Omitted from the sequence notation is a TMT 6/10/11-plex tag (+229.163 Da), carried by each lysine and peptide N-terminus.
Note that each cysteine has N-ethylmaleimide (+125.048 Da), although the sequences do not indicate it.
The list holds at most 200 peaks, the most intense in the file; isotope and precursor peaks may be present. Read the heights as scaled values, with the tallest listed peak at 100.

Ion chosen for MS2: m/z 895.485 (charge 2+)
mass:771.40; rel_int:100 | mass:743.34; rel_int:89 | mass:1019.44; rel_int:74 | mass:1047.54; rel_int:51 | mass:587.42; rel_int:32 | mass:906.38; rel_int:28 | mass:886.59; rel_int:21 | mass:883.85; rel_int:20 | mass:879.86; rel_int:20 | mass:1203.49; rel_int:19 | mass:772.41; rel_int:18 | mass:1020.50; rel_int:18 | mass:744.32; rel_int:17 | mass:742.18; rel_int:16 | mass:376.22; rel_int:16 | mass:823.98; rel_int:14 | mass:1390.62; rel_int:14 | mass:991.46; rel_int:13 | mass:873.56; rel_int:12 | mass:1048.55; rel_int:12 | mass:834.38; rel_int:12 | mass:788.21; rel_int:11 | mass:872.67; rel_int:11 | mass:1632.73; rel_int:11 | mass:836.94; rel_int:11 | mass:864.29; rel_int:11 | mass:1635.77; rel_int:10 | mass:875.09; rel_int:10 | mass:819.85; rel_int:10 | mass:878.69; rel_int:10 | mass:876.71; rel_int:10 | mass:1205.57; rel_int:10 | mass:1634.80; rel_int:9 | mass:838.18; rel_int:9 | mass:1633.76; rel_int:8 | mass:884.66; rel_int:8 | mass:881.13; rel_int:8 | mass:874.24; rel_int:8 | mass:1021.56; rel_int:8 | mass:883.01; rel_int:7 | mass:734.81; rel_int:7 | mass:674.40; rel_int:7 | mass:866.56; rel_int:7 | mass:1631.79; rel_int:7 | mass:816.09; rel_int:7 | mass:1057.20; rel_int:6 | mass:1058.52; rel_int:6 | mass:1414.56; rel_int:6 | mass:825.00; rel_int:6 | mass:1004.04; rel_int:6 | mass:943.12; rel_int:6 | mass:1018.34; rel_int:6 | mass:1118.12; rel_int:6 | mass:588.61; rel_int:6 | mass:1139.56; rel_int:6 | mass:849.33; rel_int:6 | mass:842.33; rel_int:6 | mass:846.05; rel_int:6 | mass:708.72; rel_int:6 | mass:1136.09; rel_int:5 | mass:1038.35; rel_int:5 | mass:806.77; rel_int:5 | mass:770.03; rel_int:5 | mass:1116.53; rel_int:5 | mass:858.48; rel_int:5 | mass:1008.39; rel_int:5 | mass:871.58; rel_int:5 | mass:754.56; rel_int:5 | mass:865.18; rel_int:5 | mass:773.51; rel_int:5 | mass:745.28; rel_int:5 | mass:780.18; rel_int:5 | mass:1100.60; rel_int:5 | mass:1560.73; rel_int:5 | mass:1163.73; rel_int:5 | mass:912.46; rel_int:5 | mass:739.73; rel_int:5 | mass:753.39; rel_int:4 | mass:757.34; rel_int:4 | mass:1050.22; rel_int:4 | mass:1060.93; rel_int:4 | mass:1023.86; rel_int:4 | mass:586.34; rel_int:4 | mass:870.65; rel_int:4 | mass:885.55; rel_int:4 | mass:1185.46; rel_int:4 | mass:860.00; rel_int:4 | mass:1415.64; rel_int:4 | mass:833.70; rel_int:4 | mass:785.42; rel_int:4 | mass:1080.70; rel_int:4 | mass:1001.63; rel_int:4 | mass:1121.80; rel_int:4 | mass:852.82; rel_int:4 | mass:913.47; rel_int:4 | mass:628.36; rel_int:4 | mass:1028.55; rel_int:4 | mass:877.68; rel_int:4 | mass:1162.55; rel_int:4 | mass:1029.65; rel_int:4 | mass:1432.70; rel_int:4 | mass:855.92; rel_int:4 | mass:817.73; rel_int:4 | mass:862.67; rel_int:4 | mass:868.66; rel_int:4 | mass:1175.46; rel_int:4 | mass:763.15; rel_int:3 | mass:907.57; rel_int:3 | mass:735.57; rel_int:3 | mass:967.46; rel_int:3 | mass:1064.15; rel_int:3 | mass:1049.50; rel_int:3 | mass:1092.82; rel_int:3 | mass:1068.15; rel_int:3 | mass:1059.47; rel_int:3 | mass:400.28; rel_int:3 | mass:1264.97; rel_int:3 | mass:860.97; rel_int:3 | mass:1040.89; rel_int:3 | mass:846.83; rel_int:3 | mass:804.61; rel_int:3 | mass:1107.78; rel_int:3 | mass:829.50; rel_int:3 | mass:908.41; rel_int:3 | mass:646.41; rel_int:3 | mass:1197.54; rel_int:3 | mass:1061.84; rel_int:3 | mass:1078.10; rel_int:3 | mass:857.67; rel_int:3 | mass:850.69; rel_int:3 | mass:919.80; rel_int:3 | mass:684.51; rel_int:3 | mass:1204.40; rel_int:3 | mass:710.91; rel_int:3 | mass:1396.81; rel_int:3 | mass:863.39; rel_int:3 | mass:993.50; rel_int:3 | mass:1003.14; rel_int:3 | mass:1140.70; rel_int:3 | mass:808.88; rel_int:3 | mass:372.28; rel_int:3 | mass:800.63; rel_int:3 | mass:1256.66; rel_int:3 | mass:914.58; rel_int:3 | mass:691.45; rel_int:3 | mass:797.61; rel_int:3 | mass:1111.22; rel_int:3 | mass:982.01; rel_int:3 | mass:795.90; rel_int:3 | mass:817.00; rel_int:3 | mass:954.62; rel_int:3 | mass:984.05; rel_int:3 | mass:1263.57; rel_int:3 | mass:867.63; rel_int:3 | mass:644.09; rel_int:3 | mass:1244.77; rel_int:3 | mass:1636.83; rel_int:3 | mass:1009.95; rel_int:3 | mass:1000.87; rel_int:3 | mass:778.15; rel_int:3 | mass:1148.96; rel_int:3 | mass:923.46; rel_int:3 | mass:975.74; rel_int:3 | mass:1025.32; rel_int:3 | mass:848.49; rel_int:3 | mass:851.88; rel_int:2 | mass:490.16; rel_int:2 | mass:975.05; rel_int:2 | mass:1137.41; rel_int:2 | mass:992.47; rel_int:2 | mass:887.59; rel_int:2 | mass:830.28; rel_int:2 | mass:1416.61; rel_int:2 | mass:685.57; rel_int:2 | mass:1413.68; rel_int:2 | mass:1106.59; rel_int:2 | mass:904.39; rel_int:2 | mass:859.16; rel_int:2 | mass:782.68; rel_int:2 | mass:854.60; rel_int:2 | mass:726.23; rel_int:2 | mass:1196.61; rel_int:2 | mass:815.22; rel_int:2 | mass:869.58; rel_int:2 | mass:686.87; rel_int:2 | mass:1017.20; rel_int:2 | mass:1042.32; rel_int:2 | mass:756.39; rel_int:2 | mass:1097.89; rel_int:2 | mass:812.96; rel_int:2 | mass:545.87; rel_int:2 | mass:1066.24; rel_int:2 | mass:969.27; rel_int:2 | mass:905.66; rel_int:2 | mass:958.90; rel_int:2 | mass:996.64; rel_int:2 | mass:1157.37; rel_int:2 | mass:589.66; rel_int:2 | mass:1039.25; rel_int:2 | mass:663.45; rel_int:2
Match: GICDYLPSPNK
Posterior probability: 99%
Intensity explained: 42%
Cleavages seen: 8 of 10
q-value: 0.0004
Species: Mus musculus
Interpreted peaks: y1+ = 376.22, y3+ = 587.42, y4+ = 674.40, y5+ = 771.40, y7+ = 1047.54, y8+ = 1162.55, y9+ = 1390.62, b2+ = 400.28, b3+ = 628.36, b4+ = 743.34, b5+ = 906.38, b6+ = 1019.44, b7+ = 1116.53, b8+ = 1203.49, b10+ = 1414.56, y5-H2O+ = 753.39, a6+ = 991.46, parent-H2O++ = 886.59, y3+ isotope = 588.61, b4+ isotope = 744.32, y5+ isotope = 772.41, b5+ isotope = 907.57, b6+ isotope = 1020.50, y7+ isotope = 1048.55, b8+ isotope = 1204.40, b10+ isotope = 1415.64

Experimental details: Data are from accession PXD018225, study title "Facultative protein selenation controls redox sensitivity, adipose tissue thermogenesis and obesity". Biological source: Mus musculus. The proteins were cleaved with trypsin. The fragmentation method was CID, and the measurements were made on LTQ Orbitrap Velos. Fragment tolerance: 0.5 m/z.